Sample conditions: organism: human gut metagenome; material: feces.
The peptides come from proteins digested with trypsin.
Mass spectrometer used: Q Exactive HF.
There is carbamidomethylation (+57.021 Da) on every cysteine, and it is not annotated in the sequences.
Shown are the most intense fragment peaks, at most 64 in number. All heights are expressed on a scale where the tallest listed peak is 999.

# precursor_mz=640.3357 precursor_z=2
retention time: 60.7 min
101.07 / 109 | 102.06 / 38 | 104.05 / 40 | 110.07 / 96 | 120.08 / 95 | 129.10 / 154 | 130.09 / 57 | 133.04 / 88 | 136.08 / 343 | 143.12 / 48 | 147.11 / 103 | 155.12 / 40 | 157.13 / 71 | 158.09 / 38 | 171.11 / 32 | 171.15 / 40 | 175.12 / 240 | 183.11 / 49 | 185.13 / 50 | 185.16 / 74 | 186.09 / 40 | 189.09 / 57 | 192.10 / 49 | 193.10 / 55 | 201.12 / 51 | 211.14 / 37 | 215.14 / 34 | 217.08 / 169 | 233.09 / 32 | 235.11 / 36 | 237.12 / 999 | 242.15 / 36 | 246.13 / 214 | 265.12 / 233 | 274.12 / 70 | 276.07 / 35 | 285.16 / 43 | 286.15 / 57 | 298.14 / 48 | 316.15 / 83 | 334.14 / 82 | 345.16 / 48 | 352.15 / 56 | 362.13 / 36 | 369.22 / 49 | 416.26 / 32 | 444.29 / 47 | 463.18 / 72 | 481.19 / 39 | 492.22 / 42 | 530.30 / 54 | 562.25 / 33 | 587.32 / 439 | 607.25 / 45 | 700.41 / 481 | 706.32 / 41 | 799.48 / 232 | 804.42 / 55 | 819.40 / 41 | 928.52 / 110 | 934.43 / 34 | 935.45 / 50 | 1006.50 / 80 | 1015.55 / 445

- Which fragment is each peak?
  175.12 = y1 +R; 416.26 = y3 +IQ; 530.30 = y4 +N; 587.32 = y5 +G; 700.41 = y6 +I; 799.48 = y7 +V; 928.52 = y8 +E; 1015.55 = y9 +S; 265.12 = b2 +TY; 352.15 = b3 +S; 481.19 = b4 +E; 158.09 = y1-NH3; 286.15 = y2-NH3; 334.14 = b3-H2O; 463.18 = b4-H2O; 562.25 = b5-H2O; 237.12 = a2; 143.12 = internal IG-CO; 171.11 = internal IG; 189.09 = internal SE-CO; 217.08 = internal SE; 242.15 = internal IQ; 285.16 = internal IGN; 298.14 = internal SEV-H2O; 316.15 = internal SEV; 101.07 = Imm-Q; 102.06 = Imm-E; 136.08 = Imm-Y

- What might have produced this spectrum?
  TYSEVIGNIQR
How sure: 0.99
Probable second peptide in the scan: IACDLVDEGMR, 2+, precursor 639.79. Ions: 185.13 = b2; 345.16 = b3; 492.22 = y4; 706.32 = y6; 819.40 = y7; 934.43 = y8